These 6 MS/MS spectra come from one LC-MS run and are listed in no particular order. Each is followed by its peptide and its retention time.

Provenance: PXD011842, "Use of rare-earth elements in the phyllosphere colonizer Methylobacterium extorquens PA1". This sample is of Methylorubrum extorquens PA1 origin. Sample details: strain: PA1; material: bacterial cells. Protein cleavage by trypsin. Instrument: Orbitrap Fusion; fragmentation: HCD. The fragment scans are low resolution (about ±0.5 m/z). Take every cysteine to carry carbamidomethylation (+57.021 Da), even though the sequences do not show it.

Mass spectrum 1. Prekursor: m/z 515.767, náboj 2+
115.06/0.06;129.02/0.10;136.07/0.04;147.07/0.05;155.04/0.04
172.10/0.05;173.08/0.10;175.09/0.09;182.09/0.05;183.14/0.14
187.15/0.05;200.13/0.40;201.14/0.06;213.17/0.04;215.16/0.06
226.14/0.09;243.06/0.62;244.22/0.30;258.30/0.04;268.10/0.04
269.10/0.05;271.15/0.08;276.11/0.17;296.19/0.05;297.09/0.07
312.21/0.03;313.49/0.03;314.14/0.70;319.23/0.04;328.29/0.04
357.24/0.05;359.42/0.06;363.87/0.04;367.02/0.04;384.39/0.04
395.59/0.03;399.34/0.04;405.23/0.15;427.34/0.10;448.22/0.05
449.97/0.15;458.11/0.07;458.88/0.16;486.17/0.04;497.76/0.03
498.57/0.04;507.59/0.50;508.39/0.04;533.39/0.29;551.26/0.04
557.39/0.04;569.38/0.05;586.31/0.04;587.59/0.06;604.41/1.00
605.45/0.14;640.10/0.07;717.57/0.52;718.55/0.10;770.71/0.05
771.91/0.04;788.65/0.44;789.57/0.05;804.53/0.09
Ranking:
#1 [Carbamyl]-AQAIAQETR 85%
Fragment matches: b1 115.06, y1 175.09, a2 215.16, b2-NH3 226.14, b2 243.06, y2 276.11, b3-H2O 296.19, b3-NH3 297.09, b3 314.14, y3 405.23, b4 427.34, y8-H2O++ 449.97, y8++ 458.88, y4 533.39, y5-H2O 586.31, y5 604.41, y5 isotope 605.45, y6 717.57, y6 isotope 718.55, y7 788.65, y7 isotope 789.57
RT: 40.7 min

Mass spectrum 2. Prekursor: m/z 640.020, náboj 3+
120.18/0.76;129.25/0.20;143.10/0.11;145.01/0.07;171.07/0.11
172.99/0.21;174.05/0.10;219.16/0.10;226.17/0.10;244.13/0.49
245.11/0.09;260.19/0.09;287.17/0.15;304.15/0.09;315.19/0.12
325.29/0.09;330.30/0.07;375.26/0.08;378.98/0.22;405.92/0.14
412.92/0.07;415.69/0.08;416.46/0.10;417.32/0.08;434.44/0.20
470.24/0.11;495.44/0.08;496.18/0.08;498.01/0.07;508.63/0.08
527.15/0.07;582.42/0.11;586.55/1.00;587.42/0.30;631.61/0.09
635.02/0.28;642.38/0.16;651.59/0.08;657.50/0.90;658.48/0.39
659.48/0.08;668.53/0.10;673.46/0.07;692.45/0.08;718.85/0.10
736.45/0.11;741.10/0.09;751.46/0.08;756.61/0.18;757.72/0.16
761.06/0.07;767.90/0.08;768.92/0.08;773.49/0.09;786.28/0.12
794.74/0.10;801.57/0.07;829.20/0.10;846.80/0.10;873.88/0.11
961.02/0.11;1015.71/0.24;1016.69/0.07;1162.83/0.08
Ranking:
#1 [Carbamyl]-ENFSKPVIGFVAGLTAPK 90%
Fragment matches: imm F 120.18, y1-H2O 129.25, a1 145.01, b1 172.99, y2-H2O 226.17, y2 244.13, b2 287.17, y3 315.19, b5++ 325.29, y8++ 378.98, y4 416.46, b3 434.44, b9++ 508.63, y6 586.55, y6 isotope 587.42, b11++ 631.61, y7 657.50, y7 isotope 658.48, y8 756.61, b16-H2O++ 829.20, y17++ 873.88, b9 1015.71, b9 isotope 1016.69, b10 1162.83
RT: 96.1 min

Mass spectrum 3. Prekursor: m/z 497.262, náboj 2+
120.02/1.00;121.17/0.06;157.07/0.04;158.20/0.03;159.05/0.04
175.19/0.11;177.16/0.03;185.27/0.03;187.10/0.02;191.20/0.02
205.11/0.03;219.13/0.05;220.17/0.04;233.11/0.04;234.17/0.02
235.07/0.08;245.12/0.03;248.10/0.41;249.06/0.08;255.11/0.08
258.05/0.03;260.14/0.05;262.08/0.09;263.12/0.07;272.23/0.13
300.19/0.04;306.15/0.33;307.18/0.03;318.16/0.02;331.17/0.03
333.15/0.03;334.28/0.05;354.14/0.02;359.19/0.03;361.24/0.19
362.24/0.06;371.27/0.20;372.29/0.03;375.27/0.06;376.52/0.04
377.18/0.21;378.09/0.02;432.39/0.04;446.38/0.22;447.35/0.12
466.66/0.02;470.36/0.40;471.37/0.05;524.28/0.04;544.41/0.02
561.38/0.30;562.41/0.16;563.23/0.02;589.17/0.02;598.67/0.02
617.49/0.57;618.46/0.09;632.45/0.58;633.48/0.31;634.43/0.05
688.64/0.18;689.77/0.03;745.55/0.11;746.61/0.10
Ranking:
#1 [Carbamyl]-DFAFVVPR 85%
Fragment matches: imm F 120.02, b1 159.05, y1 175.19, y2-NH3 255.11, y2 272.23, b2 306.15, b3-H2O 359.19, y3 371.27, y3 isotope 372.29, b3 377.18, b3 isotope 378.09, y4 470.36, y4 isotope 471.37, b4 524.28, y5 617.49, y5 isotope 618.46, y6 688.64, y6 isotope 689.77
RT: 92.3 min

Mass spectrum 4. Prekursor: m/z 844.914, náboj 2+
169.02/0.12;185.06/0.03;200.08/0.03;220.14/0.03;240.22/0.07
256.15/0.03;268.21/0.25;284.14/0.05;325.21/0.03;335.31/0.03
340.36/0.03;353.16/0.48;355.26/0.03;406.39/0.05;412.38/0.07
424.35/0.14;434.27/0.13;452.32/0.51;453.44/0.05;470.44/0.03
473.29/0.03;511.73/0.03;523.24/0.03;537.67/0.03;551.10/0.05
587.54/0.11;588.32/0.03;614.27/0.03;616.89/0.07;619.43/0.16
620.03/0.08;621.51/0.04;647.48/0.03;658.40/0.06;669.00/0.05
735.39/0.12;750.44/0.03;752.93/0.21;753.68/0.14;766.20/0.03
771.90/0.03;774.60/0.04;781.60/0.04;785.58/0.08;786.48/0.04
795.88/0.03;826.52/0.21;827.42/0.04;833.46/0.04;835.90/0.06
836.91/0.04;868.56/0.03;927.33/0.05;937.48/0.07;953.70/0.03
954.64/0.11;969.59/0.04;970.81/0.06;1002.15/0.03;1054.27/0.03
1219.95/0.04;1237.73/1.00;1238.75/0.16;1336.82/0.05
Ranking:
#1 PSPAVPADQPAAPEGER 99%
Fragment matches: b2 185.06, a4 325.21, b4-H2O 335.31, b4 353.16, a5 424.35, b5-H2O 434.27, b5 452.32, b5 isotope 453.44, y4-NH3 473.29, y5 587.54, y12++ 619.43, y6 658.40, y13++ 669.00, b8 735.39, y15++ 752.93, y8 826.52, y8 isotope 827.42, y9-NH3 937.48, y9 954.64, y12 1237.73, y12 isotope 1238.75, y13 1336.82
RT: 36.1 min

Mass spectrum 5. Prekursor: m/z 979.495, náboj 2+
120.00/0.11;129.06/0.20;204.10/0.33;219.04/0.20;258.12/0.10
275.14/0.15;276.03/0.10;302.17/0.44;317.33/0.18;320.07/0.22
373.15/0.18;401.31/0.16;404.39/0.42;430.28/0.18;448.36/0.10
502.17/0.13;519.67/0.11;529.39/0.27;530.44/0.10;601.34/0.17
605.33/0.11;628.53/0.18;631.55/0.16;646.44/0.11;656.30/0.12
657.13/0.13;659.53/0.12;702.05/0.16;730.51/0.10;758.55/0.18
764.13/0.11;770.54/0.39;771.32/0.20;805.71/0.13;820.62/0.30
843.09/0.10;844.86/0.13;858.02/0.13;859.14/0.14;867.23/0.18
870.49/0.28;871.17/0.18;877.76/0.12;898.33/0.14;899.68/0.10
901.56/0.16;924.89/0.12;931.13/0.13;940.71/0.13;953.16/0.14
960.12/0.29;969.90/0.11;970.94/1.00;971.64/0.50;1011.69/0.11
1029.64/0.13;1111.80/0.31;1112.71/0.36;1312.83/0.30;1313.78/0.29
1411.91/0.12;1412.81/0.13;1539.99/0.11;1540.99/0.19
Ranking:
#1 FATVGAVSNPDHMNISLGK 99%
Fragment matches: y1-H2O 129.06, y2 204.10, b2 219.04, b3-H2O 302.17, y3 317.33, b3 320.07, b4-H2O 401.31, y4 404.39, a5 448.36, b6-H2O 529.39, b6-H2O isotope 530.44, b7-H2O 628.53, y6 631.55, b7 646.44, y12++ 657.13, y15++ 770.54, y17++ 870.49, y8 899.68, precursor-H2O++ 970.94, y10 1111.80, y12 1312.83, y12 isotope 1313.78, y13 1411.91, y15 1539.99
RT: 59.5 min

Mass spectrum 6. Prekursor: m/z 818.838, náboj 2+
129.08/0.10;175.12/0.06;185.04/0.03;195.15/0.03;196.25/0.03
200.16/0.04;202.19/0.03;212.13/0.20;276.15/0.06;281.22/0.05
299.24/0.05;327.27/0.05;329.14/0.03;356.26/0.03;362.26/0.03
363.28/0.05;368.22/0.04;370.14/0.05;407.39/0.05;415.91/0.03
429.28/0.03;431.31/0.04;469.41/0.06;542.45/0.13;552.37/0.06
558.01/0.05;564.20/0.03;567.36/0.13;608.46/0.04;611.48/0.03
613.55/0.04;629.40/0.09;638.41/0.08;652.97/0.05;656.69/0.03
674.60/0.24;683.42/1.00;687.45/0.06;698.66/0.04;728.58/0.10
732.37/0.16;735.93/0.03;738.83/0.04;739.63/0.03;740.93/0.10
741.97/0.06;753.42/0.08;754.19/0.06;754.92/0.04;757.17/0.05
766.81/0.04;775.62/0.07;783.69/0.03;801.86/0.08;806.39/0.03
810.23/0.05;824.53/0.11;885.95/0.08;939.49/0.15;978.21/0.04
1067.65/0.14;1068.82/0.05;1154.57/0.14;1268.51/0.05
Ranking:
#1 GVDPNSQDADACMTR 99%
Fragment matches: a2 129.08, y1 175.12, y2 276.15, y3 407.39, a6 542.45, b6-H2O 552.37, y4 567.36, y5 638.41, y12-H2O++ 674.60, y12++ 683.42, y13++ 740.93, y6 753.42, y7-H2O 806.39, y7 824.53, y8 939.49, y9 1067.65, y9 isotope 1068.82, y10 1154.57, y11 1268.51
RT: 30.8 min